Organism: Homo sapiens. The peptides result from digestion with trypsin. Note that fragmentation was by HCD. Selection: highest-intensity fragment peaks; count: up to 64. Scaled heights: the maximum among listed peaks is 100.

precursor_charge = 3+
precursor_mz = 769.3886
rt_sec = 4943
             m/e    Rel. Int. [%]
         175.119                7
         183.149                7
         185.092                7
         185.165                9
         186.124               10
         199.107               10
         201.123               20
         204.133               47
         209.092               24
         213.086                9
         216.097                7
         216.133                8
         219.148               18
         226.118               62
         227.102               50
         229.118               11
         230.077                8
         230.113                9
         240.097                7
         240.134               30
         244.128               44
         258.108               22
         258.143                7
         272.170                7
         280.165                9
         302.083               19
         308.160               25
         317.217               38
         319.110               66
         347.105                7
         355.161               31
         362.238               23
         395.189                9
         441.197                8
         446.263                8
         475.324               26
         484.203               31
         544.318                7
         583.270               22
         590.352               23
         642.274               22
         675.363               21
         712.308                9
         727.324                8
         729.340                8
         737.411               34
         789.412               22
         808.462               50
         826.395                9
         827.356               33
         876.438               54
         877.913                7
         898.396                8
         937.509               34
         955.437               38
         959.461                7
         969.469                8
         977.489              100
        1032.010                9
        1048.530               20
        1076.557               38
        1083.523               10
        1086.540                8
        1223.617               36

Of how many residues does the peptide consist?
20 residues in total.

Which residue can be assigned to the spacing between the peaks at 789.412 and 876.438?
The spacing comes out at 87.026. That corresponds to serine (S), residue mass 87.032.

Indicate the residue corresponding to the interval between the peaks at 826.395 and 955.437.
gap=129.042; residue=glutamate (E); residue mass=129.043

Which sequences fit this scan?
- KDPEQEVEKFVTSNTQELGK (confident, 99%)

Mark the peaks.
204.13 = y2, 317.22 = y3, 446.26 = y4, 675.36 = y6, 789.41 = y7, 876.44 = y8, 977.49 = y9, 1076.56 = y10, 1223.62 = y11, 1032.01 = y18^2, 244.13 = b2, 727.32 = b6, 826.40 = b7, 955.44 = b8, 1083.52 = b9, 186.12 = y2-18, 959.46 = y9-18, 226.12 = b2-18, 227.10 = b2-17, 355.16 = b6-18^2, 216.13 = a2, 185.09 = int. DP-28, 201.12 = int. VT, 213.09 = int. DP, 216.10 = int. NT, 229.12 = int. EV, 230.11 = int. TQ, 240.10 = int. EQ-18, 240.13 = int. EK-18, 258.11 = int. EQ, 258.14 = int. EK, 484.20 = int. PEQE, 583.27 = int. PEQEV, 712.31 = int. PEQEVE